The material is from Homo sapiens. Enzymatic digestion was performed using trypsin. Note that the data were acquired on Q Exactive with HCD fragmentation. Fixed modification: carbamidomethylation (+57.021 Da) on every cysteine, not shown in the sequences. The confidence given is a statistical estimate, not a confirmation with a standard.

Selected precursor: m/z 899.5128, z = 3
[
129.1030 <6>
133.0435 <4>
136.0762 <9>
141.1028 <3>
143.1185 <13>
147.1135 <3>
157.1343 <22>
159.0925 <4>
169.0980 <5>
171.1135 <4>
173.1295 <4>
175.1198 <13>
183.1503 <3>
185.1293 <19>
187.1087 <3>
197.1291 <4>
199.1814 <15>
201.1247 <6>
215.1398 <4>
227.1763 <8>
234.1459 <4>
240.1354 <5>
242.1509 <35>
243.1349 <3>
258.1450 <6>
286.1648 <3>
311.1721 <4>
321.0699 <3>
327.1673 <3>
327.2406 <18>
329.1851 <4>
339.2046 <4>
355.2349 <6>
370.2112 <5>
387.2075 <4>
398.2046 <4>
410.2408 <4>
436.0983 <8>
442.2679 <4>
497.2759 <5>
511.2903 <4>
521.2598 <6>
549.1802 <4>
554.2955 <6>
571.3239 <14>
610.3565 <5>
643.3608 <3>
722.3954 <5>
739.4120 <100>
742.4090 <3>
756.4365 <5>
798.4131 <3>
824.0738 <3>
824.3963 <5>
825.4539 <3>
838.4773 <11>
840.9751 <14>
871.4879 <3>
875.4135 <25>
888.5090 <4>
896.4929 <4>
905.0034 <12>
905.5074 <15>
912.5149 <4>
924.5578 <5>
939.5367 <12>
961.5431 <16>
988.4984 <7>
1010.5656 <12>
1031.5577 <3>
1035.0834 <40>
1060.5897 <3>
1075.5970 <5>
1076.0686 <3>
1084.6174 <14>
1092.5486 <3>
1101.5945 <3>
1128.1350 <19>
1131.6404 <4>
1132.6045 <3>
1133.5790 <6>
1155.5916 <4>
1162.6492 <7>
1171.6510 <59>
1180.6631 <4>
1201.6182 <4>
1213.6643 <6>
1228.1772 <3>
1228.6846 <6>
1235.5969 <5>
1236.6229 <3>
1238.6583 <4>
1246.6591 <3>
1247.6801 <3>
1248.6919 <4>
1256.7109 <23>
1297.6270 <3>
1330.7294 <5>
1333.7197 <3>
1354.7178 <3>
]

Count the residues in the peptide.
27 residues.

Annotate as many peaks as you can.
141.1028	int. PA-CO
143.1185	int. LG-CO
157.1343	a2
169.0980	int. PA
171.1135	int. LG
173.1295	int. IS-CO
175.1198	y1
185.1293	b2
187.1087	int. SV
197.1291	int. VP
201.1247	int. IS
215.1398	int. LE-CO
240.1354	int. GIS-H2O
242.1509	b3
243.1349	int. LE
258.1450	int. GIS
286.1648	y5^2
327.2406	a4
329.1851	int. SGLA
339.2046	int. APGL
355.2349	b4
370.2112	y7^2
442.2679	b5
497.2759	y10-NH3^2
511.2903	b6-H2O
554.2955	y5-NH3
571.3239	y5
610.3565	b7-H2O
739.4120	y7
838.4773	y8
840.9751	y17^2
896.4929	y18-NH3^2
905.0034	y18^2
905.5074	y18^2 M+1
939.5367	y9
961.5431	y19^2
1010.5656	y10
1035.0834	y20^2
1084.6174	y21^2
1128.1350	y22^2
1131.6404	b24-H2O^2
1171.6510	y23^2
1180.6631	y12
1256.7109	y25^2

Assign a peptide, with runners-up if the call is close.
ALGISSVFLQGLRSSGLATVPAPGLER
Probability correct: 99%